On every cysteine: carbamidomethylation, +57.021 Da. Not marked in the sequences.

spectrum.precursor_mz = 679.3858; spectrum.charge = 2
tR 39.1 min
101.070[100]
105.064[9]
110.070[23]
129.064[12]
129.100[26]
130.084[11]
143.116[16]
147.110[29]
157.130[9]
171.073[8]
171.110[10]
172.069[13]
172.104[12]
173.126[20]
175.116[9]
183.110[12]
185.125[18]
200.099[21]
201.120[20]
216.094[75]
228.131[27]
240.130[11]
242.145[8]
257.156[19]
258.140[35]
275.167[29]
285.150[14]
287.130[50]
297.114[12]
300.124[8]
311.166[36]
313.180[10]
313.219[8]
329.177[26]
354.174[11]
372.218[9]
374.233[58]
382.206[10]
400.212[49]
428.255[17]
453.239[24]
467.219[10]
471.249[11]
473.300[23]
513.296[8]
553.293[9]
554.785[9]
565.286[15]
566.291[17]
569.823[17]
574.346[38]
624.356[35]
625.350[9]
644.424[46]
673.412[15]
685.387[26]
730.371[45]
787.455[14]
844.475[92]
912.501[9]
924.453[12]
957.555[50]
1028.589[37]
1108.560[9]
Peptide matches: {"LSQALGNVTVVQK as its M+1 isotope": 0.90}
Modifications: none | Explained intensity: 73% | Backbone bonds with an ion: 11 of 12
Fragment ions:
147.110  y1
275.167  y2
374.233  y3
473.300  y4
574.346  y5
673.412  y6
787.455  y7
844.475  y8
957.555  y9
1028.589  y10
201.120  b2
329.177  b3
400.212  b4
513.296  b5
129.100  y1-H2O
130.084  y1-NH3
257.156  y2-H2O
258.140  y2-NH3
569.823  y11-H2O++
183.110  b2-H2O
311.166  b3-H2O
382.206  b4-H2O
553.293  b6-NH3
173.126  a2
372.218  a4
143.116  int. LG-CO
157.130  int. AL-CO
171.110  int. LG
172.069  int. GN
172.104  int. QA-CO
185.125  int. AL
200.099  int. QA
216.094  int. SQ
228.131  int. VQ
242.145  int. ALG
285.150  int. LGN
287.130  int. SQA
313.180  int. QAL
101.070  Q immonium

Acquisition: The sample was sourced from Homo sapiens. Sample details: material: liver tissue; method: LC-MS/MS, Q Exactive HF. Protein cleavage by trypsin. Fragmentation technique: HCD.